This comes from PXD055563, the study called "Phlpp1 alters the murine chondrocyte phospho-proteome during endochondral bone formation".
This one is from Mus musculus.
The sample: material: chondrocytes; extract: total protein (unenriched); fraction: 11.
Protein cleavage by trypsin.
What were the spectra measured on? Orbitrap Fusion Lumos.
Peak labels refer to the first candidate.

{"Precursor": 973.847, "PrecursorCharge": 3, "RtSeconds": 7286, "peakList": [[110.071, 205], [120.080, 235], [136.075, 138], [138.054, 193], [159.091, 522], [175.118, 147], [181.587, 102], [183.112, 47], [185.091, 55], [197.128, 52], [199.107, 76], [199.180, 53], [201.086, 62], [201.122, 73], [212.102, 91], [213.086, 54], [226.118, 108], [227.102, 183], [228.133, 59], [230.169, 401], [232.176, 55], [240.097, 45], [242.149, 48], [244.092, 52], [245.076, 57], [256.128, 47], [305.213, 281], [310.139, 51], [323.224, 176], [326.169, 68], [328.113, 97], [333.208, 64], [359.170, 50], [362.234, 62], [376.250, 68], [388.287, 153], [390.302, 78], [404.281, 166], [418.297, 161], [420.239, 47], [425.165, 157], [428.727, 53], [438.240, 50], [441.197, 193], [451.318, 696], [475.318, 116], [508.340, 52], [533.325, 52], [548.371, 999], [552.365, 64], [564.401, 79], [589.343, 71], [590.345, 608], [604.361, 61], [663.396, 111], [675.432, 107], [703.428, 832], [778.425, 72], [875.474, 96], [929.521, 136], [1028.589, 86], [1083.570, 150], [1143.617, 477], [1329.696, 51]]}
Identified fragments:
- 451.318: y1 +K[+304.2071]
- 548.371: y2 +P
- 663.396: y3 +D
- 778.425: y4 +D
- 875.474: y5 +P
- 438.240: y5++
- 362.234: b1 +[+304.2071]-G
- 475.318: b2 +L
- 590.345: b3 +D
- 703.428: b4 +I
- 929.521: b6 +PE
- 1028.589: b7 +V
- 1143.617: b8 +D
- 1329.696: b9 +W
- 675.432: a4
- 185.091: int(DP-CO)
- 199.107: int(PE-CO)
- 213.086: int(DP)
- 227.102: int(PE)
- 228.133: int(VQ)
- 310.139: int(DPP)
- 326.169: int(DIP)
- 328.113: int(PDD)
- 425.165: int(DPPD)
- 441.197: int(PEVD)
- 136.075: imm Y
- 159.091: imm W
- 305.213: intact tag
Best match: [+304.2071]-GLDIPEVDWIVQYDPPDDPK[+304.2071]
Certainty: almost certain, 99%
PTMs: a TMTpro tag on the N-terminus and a TMTpro tag on K20
Chemical formula: C122[13C]14H205N25[15N]4O41
Calculated monoisotopic mass: 2918.5199 Da
Intensity explained: 64%
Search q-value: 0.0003
Taxon: Mus musculus
Order not shown by the fragments: P5-E6, I10-P15